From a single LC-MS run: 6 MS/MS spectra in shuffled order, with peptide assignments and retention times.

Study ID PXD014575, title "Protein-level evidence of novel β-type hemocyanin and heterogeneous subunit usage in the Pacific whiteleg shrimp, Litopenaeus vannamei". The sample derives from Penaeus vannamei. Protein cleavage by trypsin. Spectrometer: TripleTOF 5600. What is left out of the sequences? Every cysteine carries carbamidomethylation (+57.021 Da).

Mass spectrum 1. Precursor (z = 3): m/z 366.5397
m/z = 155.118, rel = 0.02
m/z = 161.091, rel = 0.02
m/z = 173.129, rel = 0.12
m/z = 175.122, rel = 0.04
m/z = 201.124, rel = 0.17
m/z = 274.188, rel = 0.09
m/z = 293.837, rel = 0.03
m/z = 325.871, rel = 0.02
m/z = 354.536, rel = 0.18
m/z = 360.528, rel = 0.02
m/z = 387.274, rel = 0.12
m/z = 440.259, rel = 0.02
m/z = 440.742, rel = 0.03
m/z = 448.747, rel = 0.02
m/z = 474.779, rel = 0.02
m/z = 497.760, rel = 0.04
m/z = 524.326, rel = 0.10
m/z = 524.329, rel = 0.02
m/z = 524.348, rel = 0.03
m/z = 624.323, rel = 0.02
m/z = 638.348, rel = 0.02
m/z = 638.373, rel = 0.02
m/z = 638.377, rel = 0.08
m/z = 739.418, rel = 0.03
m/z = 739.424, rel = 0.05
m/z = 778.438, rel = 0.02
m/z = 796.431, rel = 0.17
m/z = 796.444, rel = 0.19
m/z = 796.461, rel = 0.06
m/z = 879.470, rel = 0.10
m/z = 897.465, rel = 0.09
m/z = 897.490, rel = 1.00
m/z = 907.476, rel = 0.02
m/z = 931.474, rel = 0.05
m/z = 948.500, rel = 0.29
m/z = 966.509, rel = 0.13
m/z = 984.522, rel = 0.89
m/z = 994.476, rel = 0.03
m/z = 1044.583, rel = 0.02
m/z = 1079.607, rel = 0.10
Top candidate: LSTGTNHIVR
Confidence: confident, 99%
Identified fragments:
* 173.129 = a2
* 175.122 = y1
* 201.124 = b2
* 274.188 = y2
* 387.274 = y3
* 440.742 = y8-17^2+
* 524.329 = y4
* 638.373 = y5
* 739.418 = y6
* 778.438 = y7-18
* 796.444 = y7
* 879.470 = y8-18
* 897.490 = y8
* 966.509 = y9-18
* 984.522 = y9
Retention time: 9.7 min

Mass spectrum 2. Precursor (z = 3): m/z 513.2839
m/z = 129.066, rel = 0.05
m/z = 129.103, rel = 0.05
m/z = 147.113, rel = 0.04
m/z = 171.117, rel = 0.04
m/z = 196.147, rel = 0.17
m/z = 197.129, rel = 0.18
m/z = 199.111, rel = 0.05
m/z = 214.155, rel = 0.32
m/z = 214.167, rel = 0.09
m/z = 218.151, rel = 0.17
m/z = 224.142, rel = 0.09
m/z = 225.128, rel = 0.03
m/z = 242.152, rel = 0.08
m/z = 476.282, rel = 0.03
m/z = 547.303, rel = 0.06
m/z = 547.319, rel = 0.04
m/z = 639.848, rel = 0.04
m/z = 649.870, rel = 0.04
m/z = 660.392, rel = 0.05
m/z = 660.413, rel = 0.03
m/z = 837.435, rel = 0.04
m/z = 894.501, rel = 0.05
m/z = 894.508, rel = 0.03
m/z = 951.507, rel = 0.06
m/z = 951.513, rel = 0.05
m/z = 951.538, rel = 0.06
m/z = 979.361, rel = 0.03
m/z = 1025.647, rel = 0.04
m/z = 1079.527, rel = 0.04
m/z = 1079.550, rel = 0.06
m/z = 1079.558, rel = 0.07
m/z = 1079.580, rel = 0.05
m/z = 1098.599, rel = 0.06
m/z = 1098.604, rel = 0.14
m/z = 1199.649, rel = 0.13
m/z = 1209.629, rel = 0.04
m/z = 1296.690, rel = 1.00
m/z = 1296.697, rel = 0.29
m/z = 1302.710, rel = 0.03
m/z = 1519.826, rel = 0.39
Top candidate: QIPTFGPHLSLEAK
Confidence: confident, 99%
Identified fragments:
* 129.103 = y1-18
* 147.113 = y1
* 214.155 = a2
* 218.151 = y2
* 224.142 = b2-18
* 242.152 = b2
* 547.303 = y5
* 639.848 = y12-18^2+
* 660.392 = y6
* 894.508 = y8
* 951.538 = y9
* 1098.599 = y10
* 1199.649 = y11
* 1296.697 = y12
Retention time: 17.2 min

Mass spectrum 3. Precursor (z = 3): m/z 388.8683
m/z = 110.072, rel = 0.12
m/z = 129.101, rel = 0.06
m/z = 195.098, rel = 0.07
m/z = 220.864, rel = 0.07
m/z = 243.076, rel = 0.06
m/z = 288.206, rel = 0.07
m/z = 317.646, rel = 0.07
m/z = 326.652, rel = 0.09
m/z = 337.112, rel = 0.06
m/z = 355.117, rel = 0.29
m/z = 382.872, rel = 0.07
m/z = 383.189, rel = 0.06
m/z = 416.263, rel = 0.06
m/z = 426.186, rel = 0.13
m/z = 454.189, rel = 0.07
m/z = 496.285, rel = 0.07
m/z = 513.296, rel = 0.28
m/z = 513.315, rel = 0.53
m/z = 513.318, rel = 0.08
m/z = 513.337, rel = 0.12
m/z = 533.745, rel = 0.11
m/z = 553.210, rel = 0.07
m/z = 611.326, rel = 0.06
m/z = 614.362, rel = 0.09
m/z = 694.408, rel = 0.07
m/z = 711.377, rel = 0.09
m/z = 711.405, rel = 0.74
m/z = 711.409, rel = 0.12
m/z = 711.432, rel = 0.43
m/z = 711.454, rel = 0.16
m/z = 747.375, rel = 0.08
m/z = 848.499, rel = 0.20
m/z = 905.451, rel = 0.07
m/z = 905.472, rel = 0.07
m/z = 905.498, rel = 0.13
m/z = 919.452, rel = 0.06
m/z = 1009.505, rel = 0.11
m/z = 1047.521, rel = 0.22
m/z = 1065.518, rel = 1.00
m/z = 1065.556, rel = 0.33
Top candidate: VCGHPTPQIR
Confidence: confident, 99%
Identified fragments:
* 110.072 = Imm-H
* 288.206 = y2
* 317.646 = b6-18^2+
* 326.652 = b6^2+
* 355.117 = int CGH
* 382.872 = precursor-18^3+
* 383.189 = precursor-17^3+
* 416.263 = y3
* 454.189 = b4
* 496.285 = y4-17
* 513.315 = y4
* 614.362 = y5
* 711.409 = y6
* 905.498 = y8
* 1047.521 = y9-18
* 1065.518 = y9
Retention time: 9.6 min

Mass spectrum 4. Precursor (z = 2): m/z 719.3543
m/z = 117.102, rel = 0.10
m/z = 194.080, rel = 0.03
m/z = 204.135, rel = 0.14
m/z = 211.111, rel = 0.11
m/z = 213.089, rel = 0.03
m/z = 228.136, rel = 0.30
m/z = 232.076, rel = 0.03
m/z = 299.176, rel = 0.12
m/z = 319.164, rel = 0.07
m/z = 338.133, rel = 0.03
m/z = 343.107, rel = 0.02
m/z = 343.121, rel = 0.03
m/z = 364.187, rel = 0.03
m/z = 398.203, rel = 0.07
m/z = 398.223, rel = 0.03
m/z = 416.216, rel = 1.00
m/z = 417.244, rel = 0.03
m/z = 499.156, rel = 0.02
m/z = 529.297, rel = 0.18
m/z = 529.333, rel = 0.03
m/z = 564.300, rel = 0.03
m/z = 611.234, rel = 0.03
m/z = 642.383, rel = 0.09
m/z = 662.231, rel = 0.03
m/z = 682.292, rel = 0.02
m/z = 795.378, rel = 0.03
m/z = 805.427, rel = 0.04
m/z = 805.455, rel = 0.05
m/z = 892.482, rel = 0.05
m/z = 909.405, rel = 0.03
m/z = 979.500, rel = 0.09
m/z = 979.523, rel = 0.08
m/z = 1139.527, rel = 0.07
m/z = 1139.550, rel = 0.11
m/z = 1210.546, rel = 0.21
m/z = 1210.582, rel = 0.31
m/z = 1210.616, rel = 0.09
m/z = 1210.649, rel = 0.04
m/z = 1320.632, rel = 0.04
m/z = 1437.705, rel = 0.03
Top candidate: VQACSSYLLPDGK
Confidence: confident, 99%
Identified fragments:
* 204.135 = y2
* 211.111 = b2-17
* 213.089 = int PD
* 228.136 = b2
* 232.076 = int AC
* 299.176 = b3
* 319.164 = y3
* 364.187 = int SYL
* 398.203 = y4-18
* 416.216 = y4
* 529.297 = y5
* 642.383 = y6
* 805.455 = y7
* 892.482 = y8
* 909.405 = b8
* 979.500 = y9
* 1139.550 = y10
* 1210.582 = y11
* 1320.632 = y12-18
* 1437.705 = precursor
Retention time: 15.4 min

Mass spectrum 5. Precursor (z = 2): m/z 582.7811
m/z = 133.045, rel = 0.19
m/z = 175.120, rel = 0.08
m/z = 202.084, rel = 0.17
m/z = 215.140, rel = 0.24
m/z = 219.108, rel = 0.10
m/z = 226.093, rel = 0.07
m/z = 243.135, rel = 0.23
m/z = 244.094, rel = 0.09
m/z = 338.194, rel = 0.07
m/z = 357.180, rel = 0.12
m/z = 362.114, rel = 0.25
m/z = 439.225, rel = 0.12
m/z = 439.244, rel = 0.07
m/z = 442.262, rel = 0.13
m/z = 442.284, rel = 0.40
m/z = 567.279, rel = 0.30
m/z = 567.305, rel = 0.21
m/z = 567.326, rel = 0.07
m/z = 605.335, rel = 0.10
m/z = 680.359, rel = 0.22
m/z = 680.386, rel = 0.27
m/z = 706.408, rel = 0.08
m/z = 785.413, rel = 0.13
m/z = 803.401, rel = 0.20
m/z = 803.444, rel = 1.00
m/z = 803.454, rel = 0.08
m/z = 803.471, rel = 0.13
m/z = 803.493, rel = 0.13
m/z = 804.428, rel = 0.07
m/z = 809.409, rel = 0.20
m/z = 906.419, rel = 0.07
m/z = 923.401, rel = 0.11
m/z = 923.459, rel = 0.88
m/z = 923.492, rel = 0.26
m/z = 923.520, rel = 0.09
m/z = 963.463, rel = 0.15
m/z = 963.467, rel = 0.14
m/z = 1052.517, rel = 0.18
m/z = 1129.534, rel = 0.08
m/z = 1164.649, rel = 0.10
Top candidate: SNCPTYPLGR
Confidence: probable, 90%
Identified fragments:
* 133.045 = Imm-C(cam)
* 175.120 = y1
* 202.084 = b2
* 362.114 = b3
* 442.284 = y4
* 605.335 = y5
* 803.444 = y7
* 963.467 = y8
Retention time: 12.9 min

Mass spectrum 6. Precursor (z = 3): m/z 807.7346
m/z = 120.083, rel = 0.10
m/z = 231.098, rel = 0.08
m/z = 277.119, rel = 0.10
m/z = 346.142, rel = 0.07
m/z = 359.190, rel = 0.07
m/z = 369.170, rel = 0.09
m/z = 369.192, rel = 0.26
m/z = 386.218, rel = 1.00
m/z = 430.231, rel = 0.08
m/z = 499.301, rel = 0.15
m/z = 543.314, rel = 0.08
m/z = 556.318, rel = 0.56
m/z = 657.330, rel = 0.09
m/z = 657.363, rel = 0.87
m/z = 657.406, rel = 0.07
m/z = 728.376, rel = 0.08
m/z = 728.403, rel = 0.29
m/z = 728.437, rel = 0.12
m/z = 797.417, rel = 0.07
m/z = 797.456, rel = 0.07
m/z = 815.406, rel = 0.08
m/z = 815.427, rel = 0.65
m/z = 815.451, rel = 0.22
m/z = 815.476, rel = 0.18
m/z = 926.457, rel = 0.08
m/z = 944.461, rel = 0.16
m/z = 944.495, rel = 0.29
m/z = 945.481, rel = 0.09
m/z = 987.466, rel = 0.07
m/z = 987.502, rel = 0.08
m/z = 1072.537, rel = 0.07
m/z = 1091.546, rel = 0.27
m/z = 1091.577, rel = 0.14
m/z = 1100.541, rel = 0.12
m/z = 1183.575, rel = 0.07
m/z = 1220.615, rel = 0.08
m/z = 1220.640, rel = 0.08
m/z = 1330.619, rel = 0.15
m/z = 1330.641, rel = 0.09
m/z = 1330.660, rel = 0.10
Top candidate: TKEALGGADSGLTEFESATGIPNR
Confidence: confident, 99%
Identified fragments:
* 120.083 = Imm-F
* 231.098 = int TE
* 277.119 = int EF
* 359.190 = b3
* 369.192 = y3-17
* 386.218 = y3
* 430.231 = b4
* 499.301 = y4
* 543.314 = b5
* 556.318 = y5
* 657.363 = b7
* 728.403 = b8
* 797.417 = y8-18
* 815.427 = y8
* 926.457 = y9-18
* 944.495 = y9
* 987.466 = b11
* 1091.546 = y10
* 1100.541 = b12
* 1183.575 = b13-18
* 1220.615 = y11
* 1330.641 = b14
Retention time: 18.4 min